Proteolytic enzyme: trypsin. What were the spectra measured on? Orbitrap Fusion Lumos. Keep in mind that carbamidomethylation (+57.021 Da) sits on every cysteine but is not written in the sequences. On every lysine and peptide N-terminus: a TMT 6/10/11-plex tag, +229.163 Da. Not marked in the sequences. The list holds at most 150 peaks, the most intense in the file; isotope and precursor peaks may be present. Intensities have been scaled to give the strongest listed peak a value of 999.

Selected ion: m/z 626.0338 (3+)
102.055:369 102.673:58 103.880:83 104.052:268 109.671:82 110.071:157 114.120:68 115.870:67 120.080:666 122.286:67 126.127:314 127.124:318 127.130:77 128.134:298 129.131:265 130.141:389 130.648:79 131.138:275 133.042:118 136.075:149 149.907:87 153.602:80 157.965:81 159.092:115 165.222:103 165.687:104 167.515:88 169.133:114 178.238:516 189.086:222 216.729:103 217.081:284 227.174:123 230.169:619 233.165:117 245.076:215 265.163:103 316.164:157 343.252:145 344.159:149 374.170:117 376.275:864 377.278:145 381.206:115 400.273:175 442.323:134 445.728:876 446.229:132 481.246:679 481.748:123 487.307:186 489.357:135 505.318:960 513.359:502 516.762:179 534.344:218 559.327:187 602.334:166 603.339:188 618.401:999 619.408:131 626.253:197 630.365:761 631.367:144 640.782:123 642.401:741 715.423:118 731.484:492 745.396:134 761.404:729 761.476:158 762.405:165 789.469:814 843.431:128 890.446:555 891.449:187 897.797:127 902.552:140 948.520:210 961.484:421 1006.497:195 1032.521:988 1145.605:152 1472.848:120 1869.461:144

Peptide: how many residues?
The peptide is 13 residues long.

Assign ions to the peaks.
376.275 y(1)
505.318 y(2)
618.401 y(3)
731.484 y(4)
559.327 b(3)
630.365 b(4)
761.404 b(5)
890.446 b(6)
961.484 b(7)
1032.521 b(8)
1145.605 b(9)
487.307 y(2)-H2O
102.055 immonium E
104.052 immonium M
230.169 tag ion
126.127 tag reporter
127.124 tag reporter
127.130 tag reporter
128.134 tag reporter
129.131 tag reporter
130.141 tag reporter
131.138 tag reporter
377.278 y(1)+i
619.408 y(3)+i
631.367 b(4)+i
762.405 b(5)+i
891.449 b(6)+i

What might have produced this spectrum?
TLDAMEAALLLEK, 98%

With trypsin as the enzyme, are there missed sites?
No, none.

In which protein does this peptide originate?
Ferritin light chain (FTL, Q2MHN1), residues 93 to 105; the same sequence is also encoded elsewhere (other genes: 1).

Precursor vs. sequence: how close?
The calculated m/z is 626.0337, so the error is +0.2 ppm.

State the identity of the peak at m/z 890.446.
m/z 890.446 is due to b(6), that is, the first 6 residues (TLDAME), charge 1+.